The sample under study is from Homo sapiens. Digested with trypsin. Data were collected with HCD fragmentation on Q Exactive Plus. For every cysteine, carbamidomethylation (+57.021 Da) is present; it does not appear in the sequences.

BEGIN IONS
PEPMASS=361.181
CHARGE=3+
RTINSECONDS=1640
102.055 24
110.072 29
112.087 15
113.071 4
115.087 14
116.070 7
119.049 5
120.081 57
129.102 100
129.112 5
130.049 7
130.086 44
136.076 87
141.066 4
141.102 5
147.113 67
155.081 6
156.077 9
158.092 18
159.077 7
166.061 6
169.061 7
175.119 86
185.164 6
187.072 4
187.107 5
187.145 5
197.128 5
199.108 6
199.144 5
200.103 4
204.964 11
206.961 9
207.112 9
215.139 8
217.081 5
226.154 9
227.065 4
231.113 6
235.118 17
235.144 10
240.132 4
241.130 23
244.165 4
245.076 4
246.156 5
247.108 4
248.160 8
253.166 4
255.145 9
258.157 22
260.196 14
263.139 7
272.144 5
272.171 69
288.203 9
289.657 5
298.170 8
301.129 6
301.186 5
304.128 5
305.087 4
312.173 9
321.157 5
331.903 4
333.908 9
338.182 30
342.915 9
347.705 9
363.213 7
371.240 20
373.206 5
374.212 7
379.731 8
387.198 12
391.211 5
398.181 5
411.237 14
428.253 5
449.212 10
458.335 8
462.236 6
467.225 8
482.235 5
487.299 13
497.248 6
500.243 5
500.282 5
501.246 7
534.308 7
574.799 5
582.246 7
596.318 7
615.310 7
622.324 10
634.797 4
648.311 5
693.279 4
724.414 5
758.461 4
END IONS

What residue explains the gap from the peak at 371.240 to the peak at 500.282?
The difference is 129.042, which corresponds to glutamate (E), residue mass 129.043.

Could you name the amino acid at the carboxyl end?
Arginine, written R.

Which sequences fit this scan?
TRIEDEYR
Conf.: 99%

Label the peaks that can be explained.
175.119: y1; 338.182: y2; 467.225: y3; 582.246: y4; 258.157: b2; 371.240: b3; 500.282: b4; 615.310: b5; 158.092: y1-NH3; 321.157: y2-NH3; 449.212: y3-H2O; 693.279: y5-H2O; 482.235: y7-NH3^2+; 241.130: b2-NH3; 102.055: imm. E; 112.087: imm. R-NH3; 129.112: imm. R; 136.076: imm. Y